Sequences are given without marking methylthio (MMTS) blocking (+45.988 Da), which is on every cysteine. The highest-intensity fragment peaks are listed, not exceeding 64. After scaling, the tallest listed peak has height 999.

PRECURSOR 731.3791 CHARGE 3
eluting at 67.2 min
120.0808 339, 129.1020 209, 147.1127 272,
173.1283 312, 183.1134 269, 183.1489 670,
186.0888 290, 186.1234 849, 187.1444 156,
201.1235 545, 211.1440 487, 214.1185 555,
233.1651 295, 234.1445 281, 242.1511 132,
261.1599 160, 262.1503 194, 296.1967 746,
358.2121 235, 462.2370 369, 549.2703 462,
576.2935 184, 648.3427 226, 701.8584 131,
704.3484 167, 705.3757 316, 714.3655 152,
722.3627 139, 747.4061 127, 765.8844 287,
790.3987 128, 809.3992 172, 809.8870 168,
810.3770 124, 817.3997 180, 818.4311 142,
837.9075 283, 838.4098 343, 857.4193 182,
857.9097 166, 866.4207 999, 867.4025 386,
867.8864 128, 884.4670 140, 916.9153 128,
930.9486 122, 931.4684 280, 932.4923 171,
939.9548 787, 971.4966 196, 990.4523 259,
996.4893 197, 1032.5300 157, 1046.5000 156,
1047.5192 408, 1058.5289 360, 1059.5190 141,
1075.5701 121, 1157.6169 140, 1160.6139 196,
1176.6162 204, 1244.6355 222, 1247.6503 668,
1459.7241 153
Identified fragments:
y19++	866.42
y20++	939.95
b3-H2O	296.20
b2	201.12
y5	549.27
y4	462.24
y10	1058.53
y18++ isotope	838.41
immonium F	120.08
a2	173.13
int. IF-CO	233.17
int. AGG	186.09
y16++	765.88
y18++	837.91
y2	234.14
y1	147.11
b2-H2O	183.11
y6	648.34
y12	1244.64
y1-H2O	129.10
y21++	996.49
y9	971.50
y19-H2O++	857.42
y17++	809.40
y19-NH3++	857.91
int. IF	261.16
y15	1459.72
y8	884.47
y14++	701.86
y7	747.41
y20-H2O++	930.95
Sequences that fit: {"VTIFGGSAGGTSVSSHVVSPMSK": "high, 90%"}
Mods: none
Monoisotopic mass: 2191.0943 Da
Intensity explained: 53%
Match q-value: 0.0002
Observed mass: 2191.115 Da

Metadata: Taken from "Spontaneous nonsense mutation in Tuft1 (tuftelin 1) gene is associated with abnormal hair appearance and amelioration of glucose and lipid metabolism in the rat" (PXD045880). The sample was prepared from Rattus norvegicus. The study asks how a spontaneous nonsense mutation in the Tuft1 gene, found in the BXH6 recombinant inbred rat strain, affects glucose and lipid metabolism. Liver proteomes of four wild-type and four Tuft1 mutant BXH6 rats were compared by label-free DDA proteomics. Sample conditions: strain: BXH6 recombinant inbred; material: liver; genotype: wild type. Proteolysis: trypsin. The instrument was Orbitrap Exploris 480, and the fragmentation method was HCD.